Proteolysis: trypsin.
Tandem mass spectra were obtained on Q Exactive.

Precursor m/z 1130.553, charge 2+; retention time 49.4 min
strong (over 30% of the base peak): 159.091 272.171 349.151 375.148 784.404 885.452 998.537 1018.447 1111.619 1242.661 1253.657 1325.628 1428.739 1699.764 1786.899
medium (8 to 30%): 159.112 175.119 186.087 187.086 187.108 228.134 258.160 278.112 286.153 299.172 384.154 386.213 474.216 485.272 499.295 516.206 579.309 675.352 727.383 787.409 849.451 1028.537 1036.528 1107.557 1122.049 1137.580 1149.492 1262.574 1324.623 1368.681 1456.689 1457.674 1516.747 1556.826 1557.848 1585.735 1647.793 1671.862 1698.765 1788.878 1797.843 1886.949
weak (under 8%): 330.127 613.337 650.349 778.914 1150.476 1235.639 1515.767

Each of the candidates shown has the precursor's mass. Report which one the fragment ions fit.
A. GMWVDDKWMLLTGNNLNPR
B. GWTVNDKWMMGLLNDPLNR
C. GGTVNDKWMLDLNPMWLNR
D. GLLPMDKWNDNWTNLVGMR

Answer: A (GMWVDDKWMLLTGNNLNPR).

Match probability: 99%
Interpreted peaks:
175.119: y1
272.171: y2
386.213: y3
499.295: y4
613.337: y5
727.383: y6
784.404: y7
885.452: y8
998.537: y9
1111.619: y10
1242.661: y11
1428.739: y12
1556.826: y13
778.914: y13^2+
1671.862: y14
1786.899: y15
1036.528: y17^2+
375.148: b3
474.216: b4
1018.447: b8
1149.492: b9
1262.574: b10
1122.049: precursor-17^2+
228.134: int(NL)
258.160: int(WV-28)
286.153: int(WV)
330.127: int(VDD)
516.206: int(WVDD)
159.091: immonium W